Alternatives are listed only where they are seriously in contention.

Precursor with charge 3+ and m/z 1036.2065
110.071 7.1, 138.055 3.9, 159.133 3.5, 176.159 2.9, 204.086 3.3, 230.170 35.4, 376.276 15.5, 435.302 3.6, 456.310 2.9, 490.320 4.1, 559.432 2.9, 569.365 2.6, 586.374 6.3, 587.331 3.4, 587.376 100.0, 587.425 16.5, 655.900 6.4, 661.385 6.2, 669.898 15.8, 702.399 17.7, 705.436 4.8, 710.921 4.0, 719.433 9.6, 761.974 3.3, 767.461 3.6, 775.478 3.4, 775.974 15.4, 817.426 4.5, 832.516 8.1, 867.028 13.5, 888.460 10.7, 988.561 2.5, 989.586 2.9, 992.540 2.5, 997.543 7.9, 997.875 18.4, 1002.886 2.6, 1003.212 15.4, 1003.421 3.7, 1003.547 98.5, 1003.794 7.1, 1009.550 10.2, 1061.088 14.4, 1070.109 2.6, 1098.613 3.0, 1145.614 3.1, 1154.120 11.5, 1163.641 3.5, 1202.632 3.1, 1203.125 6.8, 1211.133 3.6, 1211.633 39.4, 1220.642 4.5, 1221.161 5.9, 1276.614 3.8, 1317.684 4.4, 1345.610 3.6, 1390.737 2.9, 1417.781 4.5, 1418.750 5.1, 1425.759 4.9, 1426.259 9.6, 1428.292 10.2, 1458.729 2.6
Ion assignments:
  376.276 y1 +K[TMT6plex]
  490.320 y2 +N
  587.376 y3 +P
  702.399 y4 +D
  817.426 y5 +D
  888.460 y6 +A
  587.425 b1 +[TMT6plex]-K[TMT6plex]
  456.310 b4^2 +PAR
  669.898 b8^2
  719.433 b9^2 +V
  775.974 b10^2 +L
  832.516 b11^2 +L
  569.365 y3-H2O
  1345.610 y11-H3PO4
  661.385 b8-NH3^2
  710.921 b9-NH3^2
  767.461 b10-NH3^2
  867.028 b12-H3PO4^2
  1061.088 b16-H3PO4^2
  1154.120 b18-H3PO4^2
  1211.633 b19-H3PO4^2
  559.432 a1
  1003.547 parent-H3PO4^3
  230.170 tag ion
Proposed peptide: [TMT6plex]-K[TMT6plex]PARPNSEVLLS[Phospho]GSEDADDPNK[TMT6plex], probable, 90%; [TMT6plex]-K[TMT6plex]PARPNSEVLLSGS[Phospho]EDADDPNK[TMT6plex], outside chance, 10%
The site of the modification is ambiguous.
Modified residues: a TMT 6/10/11-plex tag on the N-terminus, a TMT 6/10/11-plex tag on K1, phosphorylation on S12 and a TMT 6/10/11-plex tag on K22 | Formula: C121[13C]12H220N32[15N]3O47P | Precursor error: +0.8 ppm | Explained intensity: 69% | Bond coverage: 12 of 21 | Precursor neutral mass: 3105.598 Da | Order not fixed by the main ion series: P2-R4, P5-E8, S12-D16

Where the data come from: Sample: Rattus norvegicus. Conditions of this sample: strain: INS-1E; material: cell lysate; medium: Krebs-Ringer bicarbonate HEPES buffer; extract: TiO2 phosphopeptide-enriched; multiplexed conditions: high glucose 16.7 mM and low glucose 2.5 mM at 5, 30 and 60 min. Protease for the digest: trypsin. Spectra from LTQ Orbitrap Elite.